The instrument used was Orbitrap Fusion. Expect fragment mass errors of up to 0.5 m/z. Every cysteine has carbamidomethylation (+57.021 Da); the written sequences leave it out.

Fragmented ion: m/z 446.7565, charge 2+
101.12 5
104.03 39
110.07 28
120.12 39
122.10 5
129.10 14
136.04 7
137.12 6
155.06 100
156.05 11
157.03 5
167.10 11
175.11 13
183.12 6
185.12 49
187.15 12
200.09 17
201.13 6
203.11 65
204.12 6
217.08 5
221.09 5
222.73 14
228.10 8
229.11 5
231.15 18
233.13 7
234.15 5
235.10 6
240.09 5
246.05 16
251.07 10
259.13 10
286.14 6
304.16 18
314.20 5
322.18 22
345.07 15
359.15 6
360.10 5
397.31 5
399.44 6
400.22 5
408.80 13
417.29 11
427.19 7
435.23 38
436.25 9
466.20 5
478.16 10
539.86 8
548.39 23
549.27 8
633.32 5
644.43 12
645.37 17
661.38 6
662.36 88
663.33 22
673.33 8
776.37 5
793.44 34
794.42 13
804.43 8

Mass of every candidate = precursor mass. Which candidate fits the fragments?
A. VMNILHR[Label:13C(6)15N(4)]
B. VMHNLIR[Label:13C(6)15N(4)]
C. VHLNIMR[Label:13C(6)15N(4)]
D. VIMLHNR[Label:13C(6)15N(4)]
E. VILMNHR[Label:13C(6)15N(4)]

A
Match counts for b and y ions: 9 for A, 5 for B, 4 for C, 5 for D and 5 for E.

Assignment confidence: 99%
Peak annotations:
185.12,y1 +R[Label:13C(6)15N(4)]
322.18,y2 +H
435.23,y3 +L
548.39,y4 +I
662.36,y5 +N
793.44,y6 +M
397.31,y6^2
231.15,b2 +VM
345.07,b3 +N
167.10,y1-H2O
304.16,y2-H2O
417.29,y3-H2O
644.43,y5-H2O
645.37,y5-NH3
776.37,y6-NH3
203.11,a2
104.03,immonium M
110.07,immonium H
436.25,y3+i
549.27,y4+i
663.33,y5+i
794.42,y6+i